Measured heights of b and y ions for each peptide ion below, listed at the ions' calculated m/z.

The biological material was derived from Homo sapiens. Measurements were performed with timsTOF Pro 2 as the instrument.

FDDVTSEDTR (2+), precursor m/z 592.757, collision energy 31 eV
(1037.44 15) "y9"
(922.41 23) "y8"
(909.35 3) "b8"
(807.38 22) "y7"
(708.32 51) "y6"
(607.27 35) "y5"
(578.25 13) "b5"
(520.24 14) "y4"
(477.20 15) "b4"
(391.19 48) "y3"
(378.13 100) "b3"
(276.17 31) "y2"
(263.10 15) "b2"

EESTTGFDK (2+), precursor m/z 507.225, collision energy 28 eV
(884.40 10) "y8"
(755.36 23) "y7"
(668.33 52) "y6"
(605.24 10) "b6"
(567.28 100) "y5"
(548.22 23) "b5"
(466.23 25) "y4"
(409.21 50) "y3"
(262.14 50) "y2"
(259.09 35) "b2"

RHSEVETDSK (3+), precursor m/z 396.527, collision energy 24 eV
(954.43 19) "b8"
(894.41 18) "y8"
(839.40 4) "b7"
(807.37 11) "y7"
(738.35 40) "b6"
(678.33 17) "y6"
(609.31 32) "b5"
(579.26 39) "y5"
(516.24 9) "y9++"
(510.24 100) "b4"
(450.22 27) "y4"
(420.20 23) "b7++"
(381.20 18) "b3"
(369.68 23) "b6++"
(349.17 32) "y3"
(305.16 24) "b5++"
(294.17 35) "b2"
(234.14 35) "y2"

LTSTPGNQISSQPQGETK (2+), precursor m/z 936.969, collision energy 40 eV
(999.51 67) "b10"
(961.46 72) "y9"
(912.48 70) "b9"
(874.43 43) "y8"
(799.39 89) "b8"
(659.34 100) "y6"
(434.22 80) "y4"
(403.22 70) "b4"

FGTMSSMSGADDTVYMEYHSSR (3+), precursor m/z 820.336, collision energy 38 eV
(1573.66 8) "y13"
(1187.43 37) "b12"
(1171.52 9) "y9"
(1156.47 17) "y21++"
(1077.43 20) "y19++"
(1072.45 100) "y8"
(1011.91 59) "y18++"
(968.40 40) "y17++"
(924.88 36) "y16++"
(909.39 32) "y7"
(859.36 41) "y15++"
(829.32 59) "b8"
(815.84 42) "y14++"
(787.33 42) "y13++"
(778.35 67) "y6"
(742.29 47) "b7"
(694.30 35) "y11++"
(649.31 34) "y5"
(636.79 29) "y10++"
(611.25 25) "b6"
(586.26 36) "y9++"
(536.73 36) "y8++"
(524.22 20) "b5"
(486.24 75) "y4"
(455.20 33) "y7++"
(437.19 33) "b4"
(349.18 60) "y3"
(325.16 39) "y5++"
(306.14 80) "b3"
(262.15 18) "y2"

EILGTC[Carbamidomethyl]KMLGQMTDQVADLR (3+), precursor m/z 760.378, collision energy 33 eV
(1019.00 100) "y18++"
(996.47 67) "b18++"
(962.46 87) "y17++"
(938.95 56) "b17++"
(933.95 51) "y16++"
(883.42 64) "y15++"
(739.36 61) "y13++"
(674.32 95) "b6"
(617.30 84) "y11++"
(588.79 71) "y10++"
(552.28 49) "b10++"
(514.29 16) "b5"
(413.24 31) "b4"
(356.22 83) "b3"
(243.13 32) "b2"

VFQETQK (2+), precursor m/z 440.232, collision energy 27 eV
(780.39 100) "y6"
(633.32 93) "y5"
(505.26 36) "y4"
(504.25 31) "b4"
(376.22 39) "y3"
(375.20 21) "b3"
(275.17 20) "y2"
(247.14 15) "b2"

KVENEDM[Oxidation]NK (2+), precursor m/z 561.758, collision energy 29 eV
(994.41 59) "y8"
(976.40 30) "b8"
(895.35 100) "y7"
(766.30 32) "y6"
(715.33 37) "b6"
(523.22 32) "y4"
(471.26 73) "b4"
(408.19 63) "y3"
(357.21 42) "b3"
(228.17 68) "b2"

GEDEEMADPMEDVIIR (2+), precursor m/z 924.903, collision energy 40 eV
(1289.62 12) "y11"
(1158.58 29) "y10"
(1087.55 39) "y9"
(972.52 55) "y8"
(877.29 61) "b8"
(875.47 48) "y7"
(762.26 76) "b7"
(744.43 74) "y6"
(691.22 55) "b6"
(615.38 76) "y5"
(560.18 100) "b5"
(500.36 11) "y4"
(431.14 10) "b4"
(401.29 37) "y3"
(302.10 37) "b3"
(288.20 27) "y2"

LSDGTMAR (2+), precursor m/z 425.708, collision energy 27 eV
(737.32 100) "y7"
(650.29 24) "y6"
(535.27 25) "y5"
(478.24 16) "y4"
(377.20 13) "y3"
(373.17 10) "b4"
(246.16 13) "y2"

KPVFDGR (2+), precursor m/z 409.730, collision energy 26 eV
(690.36 99) "y6"
(593.30 40) "y5"
(587.32 19) "b5"
(494.24 100) "y4"
(347.17 29) "y3"
(325.22 26) "b3"
(232.14 32) "y2"

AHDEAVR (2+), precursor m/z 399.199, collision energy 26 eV
(726.35 9) "y6"
(623.28 9) "b6"
(589.29 100) "y5"
(524.21 17) "b5"
(474.27 45) "y4"
(453.17 17) "b4"
(345.22 33) "y3"
(324.13 44) "b3"
(274.19 14) "y2"
(209.10 20) "b2"

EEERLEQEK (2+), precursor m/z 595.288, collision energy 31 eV
(1043.46 23) "b8"
(914.42 49) "b7"
(802.44 56) "y6"
(786.36 100) "b6"
(657.32 81) "b5"
(544.24 98) "b4"
(533.26 60) "y4"
(276.16 74) "y2"